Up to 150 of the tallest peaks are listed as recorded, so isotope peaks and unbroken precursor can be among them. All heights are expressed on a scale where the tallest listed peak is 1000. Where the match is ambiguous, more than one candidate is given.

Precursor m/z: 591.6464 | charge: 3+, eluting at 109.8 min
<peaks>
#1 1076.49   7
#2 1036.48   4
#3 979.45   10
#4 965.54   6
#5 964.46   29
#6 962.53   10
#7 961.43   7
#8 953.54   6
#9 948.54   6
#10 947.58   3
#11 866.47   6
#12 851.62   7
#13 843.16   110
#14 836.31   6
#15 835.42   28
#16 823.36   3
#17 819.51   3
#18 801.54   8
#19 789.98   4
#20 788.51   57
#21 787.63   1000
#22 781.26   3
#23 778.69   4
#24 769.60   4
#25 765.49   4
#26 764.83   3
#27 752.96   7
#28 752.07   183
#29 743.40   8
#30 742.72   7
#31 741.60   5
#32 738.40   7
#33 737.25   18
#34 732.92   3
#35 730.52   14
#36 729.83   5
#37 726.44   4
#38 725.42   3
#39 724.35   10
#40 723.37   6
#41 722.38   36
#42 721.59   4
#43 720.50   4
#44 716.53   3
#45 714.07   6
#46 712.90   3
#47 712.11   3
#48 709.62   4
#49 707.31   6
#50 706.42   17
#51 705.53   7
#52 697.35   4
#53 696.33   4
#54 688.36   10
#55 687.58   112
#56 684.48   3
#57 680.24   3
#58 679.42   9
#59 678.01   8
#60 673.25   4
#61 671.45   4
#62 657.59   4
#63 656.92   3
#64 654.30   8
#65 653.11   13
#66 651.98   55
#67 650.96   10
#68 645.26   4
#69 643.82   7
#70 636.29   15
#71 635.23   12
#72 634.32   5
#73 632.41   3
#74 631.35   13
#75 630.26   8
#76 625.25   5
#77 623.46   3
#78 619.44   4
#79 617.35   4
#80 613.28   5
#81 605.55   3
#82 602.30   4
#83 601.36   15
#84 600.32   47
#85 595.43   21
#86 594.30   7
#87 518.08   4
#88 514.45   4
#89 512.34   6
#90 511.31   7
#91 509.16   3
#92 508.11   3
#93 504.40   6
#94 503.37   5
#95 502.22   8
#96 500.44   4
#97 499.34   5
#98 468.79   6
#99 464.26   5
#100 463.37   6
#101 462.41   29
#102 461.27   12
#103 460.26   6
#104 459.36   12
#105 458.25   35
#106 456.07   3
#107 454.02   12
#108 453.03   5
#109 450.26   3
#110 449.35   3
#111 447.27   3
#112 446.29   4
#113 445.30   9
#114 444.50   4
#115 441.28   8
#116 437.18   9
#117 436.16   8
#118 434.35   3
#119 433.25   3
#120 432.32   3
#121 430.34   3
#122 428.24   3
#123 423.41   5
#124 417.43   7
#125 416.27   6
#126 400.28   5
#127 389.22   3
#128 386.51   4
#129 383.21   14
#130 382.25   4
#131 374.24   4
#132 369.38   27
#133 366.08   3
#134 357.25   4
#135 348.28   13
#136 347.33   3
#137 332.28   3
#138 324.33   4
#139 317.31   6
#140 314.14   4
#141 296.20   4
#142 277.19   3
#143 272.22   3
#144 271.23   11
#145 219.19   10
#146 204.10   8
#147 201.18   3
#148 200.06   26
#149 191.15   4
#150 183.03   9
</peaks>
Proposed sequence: AQAEAILDC[Carbamidomethyl]AVENIKK (good)
Mods: carbamidomethylation on C9
Molecular formula: C75H129N21O26S
Bond coverage: 5 of 15
Organism: Bdellovibrio bacteriovorus
Measured neutral mass: 1771.917 Da
Order not shown by the fragments: A1-Q2, L7-K16
Matched peaks: y(14) 2+ (787.63), y(13) 2+ (752.07), y(12) 2+ (687.58), y(11) 2+ (651.98), b(2) (200.06), y(10) 2+ (595.43)

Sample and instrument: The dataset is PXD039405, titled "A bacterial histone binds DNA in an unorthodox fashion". The sample: organism: Bdellovibrio bacteriovorus; material: cells; extract: sucrose gradient top fraction (soluble cytosolic proteins); method: LTQ Orbitrap Velos, CID, 120 min stepped gradient. The protein sample was treated with trypsin for digestion. Which fragmentation method? CID. Expect fragment mass errors of up to 0.5 m/z.